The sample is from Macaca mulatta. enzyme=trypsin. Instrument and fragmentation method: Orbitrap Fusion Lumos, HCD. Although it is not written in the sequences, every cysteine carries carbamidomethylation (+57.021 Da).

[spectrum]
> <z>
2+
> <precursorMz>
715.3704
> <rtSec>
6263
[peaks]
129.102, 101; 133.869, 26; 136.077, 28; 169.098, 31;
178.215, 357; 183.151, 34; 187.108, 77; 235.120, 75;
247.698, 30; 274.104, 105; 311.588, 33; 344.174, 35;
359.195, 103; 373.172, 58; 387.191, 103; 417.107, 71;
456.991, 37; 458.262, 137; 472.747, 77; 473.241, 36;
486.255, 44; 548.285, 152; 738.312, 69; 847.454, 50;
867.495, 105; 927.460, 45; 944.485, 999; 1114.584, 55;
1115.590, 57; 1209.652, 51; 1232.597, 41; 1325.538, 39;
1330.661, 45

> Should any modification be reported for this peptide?
None.

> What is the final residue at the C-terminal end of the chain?
E, glutamate.

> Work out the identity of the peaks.
548.29	y_4
944.49	y_8
472.75	y_8²⁺
1114.58	y_10 +GL
1330.66	y_12 +SE
187.11	b_2 +VS
373.17	b_4 +EG
486.26	b_5 +L
927.46	y_8-NH3
169.10	b_2-H2O
458.26	a_5
274.10	int(SEG)
387.19	int(SEGL)
473.24	int(LDFP)
1115.59	y_10+i

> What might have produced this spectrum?
VSEGLPALDFPRE
Confidence: 0.99

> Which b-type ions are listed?
b2, b4 and b5.

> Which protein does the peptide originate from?
Complement component C9 (C9, F7GRY2), residues 548 to 560.